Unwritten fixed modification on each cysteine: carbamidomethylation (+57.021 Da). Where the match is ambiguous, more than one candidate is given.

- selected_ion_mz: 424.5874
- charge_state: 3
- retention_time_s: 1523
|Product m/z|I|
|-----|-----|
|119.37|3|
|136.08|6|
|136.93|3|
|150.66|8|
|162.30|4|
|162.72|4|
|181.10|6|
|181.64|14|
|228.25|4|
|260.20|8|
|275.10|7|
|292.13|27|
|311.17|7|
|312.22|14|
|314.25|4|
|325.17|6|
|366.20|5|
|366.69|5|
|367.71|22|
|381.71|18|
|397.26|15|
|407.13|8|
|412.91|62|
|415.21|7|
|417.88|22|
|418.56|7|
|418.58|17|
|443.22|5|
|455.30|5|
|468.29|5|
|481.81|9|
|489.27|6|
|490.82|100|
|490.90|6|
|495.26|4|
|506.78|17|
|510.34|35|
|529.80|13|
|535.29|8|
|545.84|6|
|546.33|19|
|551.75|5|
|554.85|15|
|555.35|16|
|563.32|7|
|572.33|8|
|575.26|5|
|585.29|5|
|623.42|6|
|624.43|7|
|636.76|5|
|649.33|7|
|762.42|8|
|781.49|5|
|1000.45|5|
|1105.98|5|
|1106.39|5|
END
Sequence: YQAKSAILHIK
Probability: 99%
Mods: none; Chemical formula: C59H98N16O15; Calculated mass: 1270.7398 Da; Precursor error: +0.5 ppm; Share of listed intensity explained: 57%; Cleavages seen: 9 of 10; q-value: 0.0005; Neutral mass: 1270.740 Da; Order not shown by the fragments: S5-A6
Peak annotations: y2 260.20 | y3 397.26 | y4 510.34 | y5 623.42 | y5²⁺ 312.22 | y7 781.49 | y8²⁺ 455.30 | y9²⁺ 490.82 | y10²⁺ 554.85 | b2 292.13 | b6 649.33 | b6²⁺ 325.17 | b7 762.42 | b7²⁺ 381.71 | b9²⁺ 506.78 | b10²⁺ 563.32 | y9-H2O²⁺ 481.81 | y10-H2O²⁺ 545.84 | y10-NH3²⁺ 546.33 | b2-NH3 275.10 | p-H2O³⁺ 418.58 | immonium Y 136.08 | y10²⁺ isotope 555.35

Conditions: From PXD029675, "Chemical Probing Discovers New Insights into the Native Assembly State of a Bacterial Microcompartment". The sample under study is from Salmonella enterica subsp. enterica serovar Typhimurium str. LT2. Experimental condition: strain: LT2; treatment: DSSO cross-linker. enzyme=trypsin. Spectra were acquired by CID fragmentation; the instrument was Orbitrap Fusion Lumos.